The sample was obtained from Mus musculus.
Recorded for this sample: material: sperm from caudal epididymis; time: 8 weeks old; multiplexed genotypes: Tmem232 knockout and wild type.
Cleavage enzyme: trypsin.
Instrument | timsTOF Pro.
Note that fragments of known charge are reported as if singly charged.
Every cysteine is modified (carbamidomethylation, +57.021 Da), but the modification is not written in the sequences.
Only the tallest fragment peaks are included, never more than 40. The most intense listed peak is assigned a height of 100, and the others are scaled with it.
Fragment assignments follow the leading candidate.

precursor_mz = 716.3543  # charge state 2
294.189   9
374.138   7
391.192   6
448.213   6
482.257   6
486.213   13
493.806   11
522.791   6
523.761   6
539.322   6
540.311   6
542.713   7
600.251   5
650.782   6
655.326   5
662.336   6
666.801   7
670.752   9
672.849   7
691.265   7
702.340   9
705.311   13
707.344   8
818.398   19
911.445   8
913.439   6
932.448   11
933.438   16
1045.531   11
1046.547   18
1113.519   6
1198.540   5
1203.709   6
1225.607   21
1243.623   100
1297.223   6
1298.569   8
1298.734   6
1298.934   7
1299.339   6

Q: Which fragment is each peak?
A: {"448.21": "y3 +DWK", "705.31": "y5 +QE", "818.40": "y6 +L", "932.45": "y7 +N", "1045.53": "y8 +I", "1243.62": "y10 +PT", "672.85": "y11^2 +T", "1225.61": "y10-H2O", "482.26": "b5-H2O", "707.34": "prec-H2O^2", "486.21": "internal-LQED"}

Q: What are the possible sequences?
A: {"STPTINLQEDWK": "99%"}

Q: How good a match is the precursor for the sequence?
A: The mass error is -7.1 ppm, as the calculated m/z is 716.3594.

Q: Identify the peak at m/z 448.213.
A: m/z 448.213 is identified as y3, representing the last 3 residues (DWK), charge 1+.